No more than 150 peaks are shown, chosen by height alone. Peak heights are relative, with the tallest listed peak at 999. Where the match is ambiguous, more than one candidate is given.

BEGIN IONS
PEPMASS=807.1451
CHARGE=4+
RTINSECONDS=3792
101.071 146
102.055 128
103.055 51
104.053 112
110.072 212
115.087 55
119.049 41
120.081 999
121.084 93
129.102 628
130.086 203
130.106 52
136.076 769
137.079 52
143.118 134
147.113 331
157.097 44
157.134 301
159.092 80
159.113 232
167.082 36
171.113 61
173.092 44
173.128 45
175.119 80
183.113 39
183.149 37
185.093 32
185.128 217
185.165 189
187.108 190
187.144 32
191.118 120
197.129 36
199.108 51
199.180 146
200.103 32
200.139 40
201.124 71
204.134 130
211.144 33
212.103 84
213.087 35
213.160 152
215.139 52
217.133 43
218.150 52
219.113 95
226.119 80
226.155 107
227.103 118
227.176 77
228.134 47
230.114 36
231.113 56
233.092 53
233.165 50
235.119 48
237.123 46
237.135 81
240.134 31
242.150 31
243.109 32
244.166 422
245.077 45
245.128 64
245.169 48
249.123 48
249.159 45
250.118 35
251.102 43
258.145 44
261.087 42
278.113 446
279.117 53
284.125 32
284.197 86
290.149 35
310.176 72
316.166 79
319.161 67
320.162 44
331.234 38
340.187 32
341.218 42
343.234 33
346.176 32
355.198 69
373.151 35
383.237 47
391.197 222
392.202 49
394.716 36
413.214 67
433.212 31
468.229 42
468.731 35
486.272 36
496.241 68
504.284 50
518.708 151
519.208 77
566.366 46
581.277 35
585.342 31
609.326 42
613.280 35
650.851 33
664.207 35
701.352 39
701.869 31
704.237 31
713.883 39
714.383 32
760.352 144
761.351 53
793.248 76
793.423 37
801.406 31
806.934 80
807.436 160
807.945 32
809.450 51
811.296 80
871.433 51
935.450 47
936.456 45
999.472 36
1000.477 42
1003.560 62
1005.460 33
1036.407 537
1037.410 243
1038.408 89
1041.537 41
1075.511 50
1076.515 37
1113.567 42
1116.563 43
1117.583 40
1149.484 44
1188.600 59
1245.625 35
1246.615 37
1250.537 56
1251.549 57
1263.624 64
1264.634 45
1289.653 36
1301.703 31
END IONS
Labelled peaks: [(101.071, "imm. Q"), (102.055, "imm. E"), (120.081, "imm. F"), (121.084, "imm. F M+1"), (129.102, "y1-H2O"), (130.086, "y1-NH3"), (130.106, "y1-H2O M+1"), (136.076, "imm. Y"), (137.079, "imm. Y M+1"), (143.118, "int LG-CO"), (147.113, "y1"), (157.097, "int GV"), (157.134, "int AL-CO"), (171.113, "int LG"), (183.149, "int LP-CO"), (185.128, "int AL"), (187.108, "y3(2+)"), (187.144, "int TL-CO"), (191.118, "int FA-CO"), (197.129, "int TL-H2O"), (199.108, "int PE-CO"), (199.180, "int IL-CO"), (200.139, "int NI-CO"), (211.144, "int LP"), (212.103, "int QT-H2O"), (215.139, "int TL"), (217.133, "int FP-CO"), (219.113, "int FA"), (226.119, "int PQ"), (226.155, "y2-H2O"), (227.103, "int PE"), (227.176, "int IL"), (228.134, "int NI"), (230.114, "int QT"), (240.134, "int EK-H2O"), (242.150, "int ALG"), (244.166, "y2"), (245.077, "int DE"), (245.128, "int FP"), (245.169, "y2 M+1"), (250.118, "a2"), (258.145, "int EK"), (261.087, "b2-NH3"), (278.113, "b2"), (279.117, "b2 M+1"), (316.166, "int PFA"), (340.187, "int LPE"), (341.218, "int NIL"), (355.198, "y3-H2O"), (391.197, "b3"), (392.202, "b3 M+1"), (486.272, "b4-H2O"), (504.284, "b4"), (518.708, "y8(2+)"), (519.208, "y8(2+) M+1"), (585.342, "int PFALGV"), (613.280, "int PEKEE"), (664.207, "int PQTC[Cysteinyl]D"), (760.352, "int PEKEEF"), (761.351, "int PEKEEF M+1"), (793.248, "int PQTC[Cysteinyl]DE"), (811.296, "y6"), (1036.407, "y8"), (1037.410, "y8 M+1"), (1038.408, "y8 M+2"), (1116.563, "b9"), (1149.484, "y9"), (1245.625, "b10-H2O"), (1250.537, "y10"), (1251.549, "y10 M+1"), (1263.624, "b10"), (1264.634, "b10 M+1")]
Proposed sequence: YNILPEKEEFPFALGVQTLPQTC[Cysteinyl]DEPK
Match confidence: toss-up, 40%
Close rivals: nothing close
Observed mass: 3224.551 Da

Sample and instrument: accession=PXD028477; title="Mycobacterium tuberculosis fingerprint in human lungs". The study covers Homo sapiens and Mycobacterium tuberculosis H37Rv. Sample details: material: exhaled breath condensate; extract: total protein, trypsin digest. Digested with trypsin. The instrument in this experiment was Q Exactive HF-X.